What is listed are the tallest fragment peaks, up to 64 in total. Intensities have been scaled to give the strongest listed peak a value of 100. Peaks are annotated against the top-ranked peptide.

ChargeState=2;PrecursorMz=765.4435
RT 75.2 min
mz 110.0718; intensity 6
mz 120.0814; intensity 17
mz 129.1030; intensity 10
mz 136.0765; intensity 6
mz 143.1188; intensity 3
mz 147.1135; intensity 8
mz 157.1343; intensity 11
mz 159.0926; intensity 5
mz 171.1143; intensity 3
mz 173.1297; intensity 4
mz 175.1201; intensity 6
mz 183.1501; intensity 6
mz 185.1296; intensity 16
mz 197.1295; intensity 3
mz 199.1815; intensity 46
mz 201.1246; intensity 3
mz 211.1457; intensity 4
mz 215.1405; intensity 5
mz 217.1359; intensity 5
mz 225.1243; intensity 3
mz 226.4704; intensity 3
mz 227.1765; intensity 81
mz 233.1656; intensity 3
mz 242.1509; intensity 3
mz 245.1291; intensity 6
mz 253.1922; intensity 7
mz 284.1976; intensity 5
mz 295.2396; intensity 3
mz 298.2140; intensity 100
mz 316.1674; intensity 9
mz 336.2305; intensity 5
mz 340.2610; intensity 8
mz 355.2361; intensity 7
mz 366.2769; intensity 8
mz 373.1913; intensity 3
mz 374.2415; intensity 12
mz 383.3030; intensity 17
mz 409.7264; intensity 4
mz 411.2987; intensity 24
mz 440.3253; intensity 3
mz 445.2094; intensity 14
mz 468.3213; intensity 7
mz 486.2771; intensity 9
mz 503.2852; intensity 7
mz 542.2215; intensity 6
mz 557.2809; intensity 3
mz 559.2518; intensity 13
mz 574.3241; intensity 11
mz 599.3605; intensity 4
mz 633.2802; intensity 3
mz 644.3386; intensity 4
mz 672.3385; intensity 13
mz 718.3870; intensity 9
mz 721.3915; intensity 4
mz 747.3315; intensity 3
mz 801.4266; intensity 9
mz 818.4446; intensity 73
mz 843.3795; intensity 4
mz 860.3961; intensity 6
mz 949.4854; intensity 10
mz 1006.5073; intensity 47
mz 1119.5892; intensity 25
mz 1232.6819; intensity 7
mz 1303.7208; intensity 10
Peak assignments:
* 298.2140 = b3
* 227.1765 = b2
* 818.4446 = y7
* 1006.5073 = y9
* 199.1815 = a2
* 1119.5892 = y10
* 411.2987 = b4
* 383.3030 = a4
* 120.0814 = imm F
* 185.1296 = int. LA
* 445.2094 = int. PFAE
* 672.3385 = int. PFAENI
* 559.2518 = int. PFAEN
* 374.2415 = y3
* 574.3241 = y5
* 157.1343 = int. LA-CO
* 949.4854 = y8
* 129.1030 = y1-H2O
* 1303.7208 = y12
* 316.1674 = int. PFA
* 147.1135 = y1
* 1232.6819 = y11
* 355.2361 = int. ALLG
* 503.2852 = y4
* 245.1291 = int. PF
* 284.1976 = int. LLG
* 217.1359 = int. PF-CO
* 409.7264 = y7²⁺
* 721.3915 = y6
* 171.1143 = int. LG
* 143.1188 = int. LG-CO
Ranking:
1. LLALLGMPFAENIK (99%)
Modified residues: none
Molecular formula: C72H120N16O18S
Calculated mass: 1528.8687 Da
Explained intensity: 79%
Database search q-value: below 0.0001
Order not fixed by the main ion series: N12-I13

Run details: Protein cleavage by trypsin. Fragmentation was done with HCD.